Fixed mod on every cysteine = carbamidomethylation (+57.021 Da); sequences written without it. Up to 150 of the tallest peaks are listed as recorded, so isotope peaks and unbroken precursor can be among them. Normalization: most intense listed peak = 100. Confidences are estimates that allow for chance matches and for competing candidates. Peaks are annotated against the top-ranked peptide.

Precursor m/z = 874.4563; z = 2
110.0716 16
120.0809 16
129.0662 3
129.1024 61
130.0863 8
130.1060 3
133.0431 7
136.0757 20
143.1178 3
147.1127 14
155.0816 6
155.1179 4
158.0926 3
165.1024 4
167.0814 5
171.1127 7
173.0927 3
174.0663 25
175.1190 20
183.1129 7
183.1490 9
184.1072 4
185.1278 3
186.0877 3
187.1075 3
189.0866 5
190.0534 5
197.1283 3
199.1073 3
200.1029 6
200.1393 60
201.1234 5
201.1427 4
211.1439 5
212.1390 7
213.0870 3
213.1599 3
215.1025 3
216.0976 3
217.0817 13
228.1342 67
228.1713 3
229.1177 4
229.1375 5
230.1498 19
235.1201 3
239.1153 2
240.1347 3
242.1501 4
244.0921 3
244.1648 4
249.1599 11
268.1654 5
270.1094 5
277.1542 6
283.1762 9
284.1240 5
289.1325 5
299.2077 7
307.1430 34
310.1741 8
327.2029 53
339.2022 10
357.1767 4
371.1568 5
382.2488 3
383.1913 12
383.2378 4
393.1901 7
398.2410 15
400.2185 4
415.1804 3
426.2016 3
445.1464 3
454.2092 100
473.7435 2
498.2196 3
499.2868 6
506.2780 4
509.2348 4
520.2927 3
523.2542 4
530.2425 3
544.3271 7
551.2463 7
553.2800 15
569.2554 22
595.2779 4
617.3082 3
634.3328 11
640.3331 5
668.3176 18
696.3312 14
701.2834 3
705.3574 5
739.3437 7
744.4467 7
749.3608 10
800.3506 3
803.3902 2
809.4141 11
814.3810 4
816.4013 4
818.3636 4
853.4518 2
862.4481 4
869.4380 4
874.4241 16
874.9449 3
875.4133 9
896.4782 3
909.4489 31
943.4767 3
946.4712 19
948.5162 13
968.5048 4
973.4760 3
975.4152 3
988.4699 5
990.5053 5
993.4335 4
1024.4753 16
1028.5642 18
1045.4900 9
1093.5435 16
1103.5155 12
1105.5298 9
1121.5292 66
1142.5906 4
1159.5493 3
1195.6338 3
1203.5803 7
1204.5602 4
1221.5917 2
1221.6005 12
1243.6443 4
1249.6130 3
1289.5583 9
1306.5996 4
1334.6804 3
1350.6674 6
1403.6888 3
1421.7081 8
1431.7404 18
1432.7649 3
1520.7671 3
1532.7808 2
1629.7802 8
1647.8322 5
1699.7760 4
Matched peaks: Imm-F = 120.0809, y1-H2O = 129.1024, y1-NH3 = 130.0863, y1-H2O iso1 = 130.1060, Imm-C(cam) = 133.0431, internal-VA-CO = 143.1178, y1 = 147.1127, internal-AT-H2O = 155.0816, internal-VA = 171.1127, internal-AT = 173.0927, internal-LA = 185.1278, internal-DV-CO = 187.1075, a2 = 200.1393, a2 iso1 = 201.1427, internal-TK-H2O = 212.1390, internal-PN[Deamidated] = 213.0870, internal-LV = 213.1599, internal-DV = 215.1025, b2 = 228.1342, b2 iso1 = 229.1375, internal-TK = 230.1498, internal-GLA = 242.1501, internal-PN[Deamidated]G = 270.1094, y2-H2O = 289.1325, a3 = 299.2077, y2 = 307.1430, b3-NH3 = 310.1741, b3 = 327.2029, internal-N[Deamidated]GLA = 357.1767, internal-PN[Deamidated]GL = 383.1913, b4 = 398.2410, y3 = 454.2092, b5 = 499.2868, y4 = 553.2800, internal-PN[Deamidated]GLAD = 569.2554, y6 = 739.3437, b9 = 896.4782, y8 = 909.4489, y9 = 1024.4753, y10-H2O = 1103.5155, y10 = 1121.5292, b12 = 1195.6338, y11 = 1249.6130, y12 = 1350.6674, y13-H2O = 1403.6888, y13 = 1421.7081, y14 = 1520.7671
Plausible peptides:
* NLVATKPN[Deamidated]GLADVFCK - 99%
Modified residues: deamidation on N8 | Chemical formula: C77H126N20O24S | Mass error: +0.3 ppm | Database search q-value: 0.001 | Residues whose order the peaks leave open: N1-L2, A11-D12

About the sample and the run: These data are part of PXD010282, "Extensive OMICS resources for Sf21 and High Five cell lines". The study's record names Spodoptera frugiperda and Trichoplusia ni. Sample conditions: strain: Sf21; material: cells; extract: tryptic peptides, high pH reversed-phase prefractionated; method: MaxQuant Andromeda peak list, HCD FTMS. Proteins were subjected to digestion with trypsin. Where isotope peaks gave a fragment's charge, it was converted to its singly charged m/z.